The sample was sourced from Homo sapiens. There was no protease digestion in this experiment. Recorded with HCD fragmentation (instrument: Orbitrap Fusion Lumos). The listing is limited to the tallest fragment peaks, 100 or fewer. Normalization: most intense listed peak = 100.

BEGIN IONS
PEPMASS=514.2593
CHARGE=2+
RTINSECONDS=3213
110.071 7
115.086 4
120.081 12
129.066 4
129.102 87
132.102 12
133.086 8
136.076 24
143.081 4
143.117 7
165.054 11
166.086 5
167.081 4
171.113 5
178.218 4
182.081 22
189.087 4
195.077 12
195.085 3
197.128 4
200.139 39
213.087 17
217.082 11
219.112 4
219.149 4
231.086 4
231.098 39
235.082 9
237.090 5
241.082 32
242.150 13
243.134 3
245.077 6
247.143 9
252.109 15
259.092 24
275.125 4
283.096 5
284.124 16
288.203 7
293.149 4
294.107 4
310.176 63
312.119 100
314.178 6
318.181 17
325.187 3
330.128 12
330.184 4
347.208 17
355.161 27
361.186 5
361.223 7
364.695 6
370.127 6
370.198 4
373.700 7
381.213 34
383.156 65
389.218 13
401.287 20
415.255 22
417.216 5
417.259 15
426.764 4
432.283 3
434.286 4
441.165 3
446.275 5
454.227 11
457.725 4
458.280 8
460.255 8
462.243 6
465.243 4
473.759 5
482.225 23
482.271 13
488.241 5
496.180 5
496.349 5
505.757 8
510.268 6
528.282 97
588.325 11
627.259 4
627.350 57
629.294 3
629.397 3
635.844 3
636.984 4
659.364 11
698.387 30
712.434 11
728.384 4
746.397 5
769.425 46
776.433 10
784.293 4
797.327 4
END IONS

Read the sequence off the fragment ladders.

Precursor (2+) at m/z 514.2593: neutral mass 1026.504 Da.

The y-ion series, read from the C-terminus, with a start of 19.018 (water plus a proton):
y1 182.081: +163.063 = Y
y2 310.176: +128.095 = K
y3 381.213: +71.037 = A
y4 528.282: +147.069 = F
y5 627.350: +99.068 = V
y6 698.387: +71.037 = A
y7 769.425: +71.038 = A
Step from the final y ion to the whole peptide (MH+): 258.09 = a gap consistent with E + E

b ladder from the N-terminus, baseline proton = 1.007:
b2 259.092: +258.085 = a gap consistent with E + E
b3 330.128: +71.036 = A

Sequence with mass gaps: [gap 258.085]AAVFAKY.

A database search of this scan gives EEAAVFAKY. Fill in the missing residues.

Gap 258.085 -> EE (258.085)
The peptide's calculated mass is 1026.502 Da.

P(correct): 0.99
Assigned peaks: y1 = 182.081; y2 = 310.176; y3 = 381.213; y4 = 528.282; y5 = 627.350; y5++ = 314.178; y6 = 698.387; y7 = 769.425; b2 = 259.092; b3 = 330.128; y2-NH3 = 293.149; y4-H2O = 510.268; b2-H2O = 241.082; b3-H2O = 312.119; b4-H2O = 383.156; b5-H2O = 482.225; b6-H2O = 629.294; a2 = 231.098; AA-CO internal = 115.086; AA internal = 143.081; AV-CO internal = 143.117; AV internal = 171.113; AK internal = 200.139; FA internal = 219.112; VF-CO internal = 219.149; AAV internal = 242.150; VF internal = 247.143; AVF internal = 318.181; FAK internal = 347.208; AAVF internal = 389.218; VFAK internal = 446.275; immonium F = 120.081; immonium Y = 136.076